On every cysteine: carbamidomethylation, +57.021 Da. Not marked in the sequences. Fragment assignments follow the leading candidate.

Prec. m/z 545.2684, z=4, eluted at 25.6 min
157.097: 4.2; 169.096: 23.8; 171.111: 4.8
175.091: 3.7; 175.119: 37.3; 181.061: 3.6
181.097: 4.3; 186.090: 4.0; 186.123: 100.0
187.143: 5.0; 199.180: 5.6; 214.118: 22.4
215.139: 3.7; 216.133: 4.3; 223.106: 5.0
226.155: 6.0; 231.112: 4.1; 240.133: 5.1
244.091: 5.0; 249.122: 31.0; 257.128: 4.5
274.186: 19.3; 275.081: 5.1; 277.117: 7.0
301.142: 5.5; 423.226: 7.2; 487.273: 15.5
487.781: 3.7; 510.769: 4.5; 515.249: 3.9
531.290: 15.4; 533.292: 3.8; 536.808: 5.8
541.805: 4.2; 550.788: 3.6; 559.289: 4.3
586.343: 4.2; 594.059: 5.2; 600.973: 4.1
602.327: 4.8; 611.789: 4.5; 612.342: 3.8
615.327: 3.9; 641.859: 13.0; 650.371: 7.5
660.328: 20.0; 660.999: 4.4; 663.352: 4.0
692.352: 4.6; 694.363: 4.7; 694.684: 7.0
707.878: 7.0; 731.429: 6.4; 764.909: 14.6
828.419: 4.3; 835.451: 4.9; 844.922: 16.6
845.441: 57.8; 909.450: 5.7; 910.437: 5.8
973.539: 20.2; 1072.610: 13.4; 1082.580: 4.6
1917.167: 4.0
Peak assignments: 175.119 = y1; 274.186 = y2; 531.290 = y5; 660.328 = y6; 845.441 = y8; 423.226 = y8^2; 973.539 = y9; 487.273 = y9^2; 1072.610 = y10; 536.808 = y10^2; 586.343 = y11^2; 650.371 = y12^2; 707.878 = y13^2; 764.909 = y14^2; 844.922 = y15^2; 909.450 = y16^2; 214.118 = b2; 828.419 = y8-NH3; 641.859 = y12-NH3^2; 186.123 = a2; 244.091 = DQ internal; 249.122 = FE-CO internal; 275.081 = CN internal; 277.117 = FE internal
Candidate: NVFECNDQVVKGKEAGEVR
Certainty: almost certain, 99%
Mods: only the fixed ones | Calculated mass: 2177.0535 Da | Source protein: Integrin alpha-M (ITGAM, P11215) | Species: Homo sapiens | Residues the ladder does not order: N1-V2, G12-K13, A15-E17

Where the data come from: The material is from Homo sapiens. Proteolysis was carried out with trypsin. Fragmentation mode: HCD.